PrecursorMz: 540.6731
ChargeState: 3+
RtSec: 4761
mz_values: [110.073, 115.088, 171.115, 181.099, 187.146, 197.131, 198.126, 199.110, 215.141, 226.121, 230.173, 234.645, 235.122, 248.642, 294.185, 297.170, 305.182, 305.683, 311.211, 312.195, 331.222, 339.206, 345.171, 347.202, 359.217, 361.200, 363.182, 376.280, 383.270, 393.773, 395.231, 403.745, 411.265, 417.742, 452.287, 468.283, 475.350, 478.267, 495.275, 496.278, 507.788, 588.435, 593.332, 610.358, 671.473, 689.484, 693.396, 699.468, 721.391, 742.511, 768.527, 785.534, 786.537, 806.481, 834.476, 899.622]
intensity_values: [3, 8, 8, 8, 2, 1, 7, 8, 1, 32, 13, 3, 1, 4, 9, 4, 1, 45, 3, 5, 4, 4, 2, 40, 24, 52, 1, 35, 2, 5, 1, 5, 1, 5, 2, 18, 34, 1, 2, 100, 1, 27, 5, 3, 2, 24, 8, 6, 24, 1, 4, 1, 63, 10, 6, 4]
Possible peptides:
#1 (tmt)-EHPQIPTLVK(tmt)	0.99
Mods: a TMT 6/10/11-plex tag on the N-terminus and a TMT 6/10/11-plex tag on K10; Formula: C69[13C]8H128N16[15N]2O19; Precursor mass error: +10.0 ppm; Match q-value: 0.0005; Order taken from the database: none
Fragment annotation: 496.278 -> b2 | 786.537 -> y5 | 361.200 -> b4++ | 376.280 -> y1 | 475.350 -> y2 | 226.121 -> int(PQ) | 588.435 -> y3 | 689.484 -> y4 | 359.217 -> b1 | 721.391 -> b4 | 468.283 -> a2 | 230.173 -> intact tag | 806.481 -> a5 | 294.185 -> int(IPT-H2O) | 181.099 -> int(PT-H2O) | 693.396 -> a4 | 171.115 -> int(PT-CO) | 199.110 -> int(PT) | 198.126 -> int(PQ-CO) | 834.476 -> b5 | 312.195 -> int(IPT) | 417.742 -> b5++ | 593.332 -> b3 | 393.773 -> y5++ | 768.527 -> y5-H2O | 297.170 -> b3++ | 248.642 -> b2++ | 331.222 -> a1 | 899.622 -> y6 | 339.206 -> int(PQI) | 110.073 -> imm H | 187.146 -> int(TL-CO) | 671.473 -> y4-H2O | 363.182 -> int(HPQ) | 411.265 -> int(PTLV) | 215.141 -> int(TL) | 197.131 -> int(TL-H2O) | 235.122 -> int(HP) | 478.267 -> b2-H2O | 507.788 -> b7-H2O++

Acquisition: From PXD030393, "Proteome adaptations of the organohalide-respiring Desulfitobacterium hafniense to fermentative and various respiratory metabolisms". Sample organism: Desulfitobacterium hafniense DCB-2. The sample: strain: DCB-2; material: cells; extract: OFF-Gel peptide fraction; fraction: 09. Cleaved with trypsin. The instrument in this experiment was Orbitrap Fusion Lumos; ions were fragmented by HCD.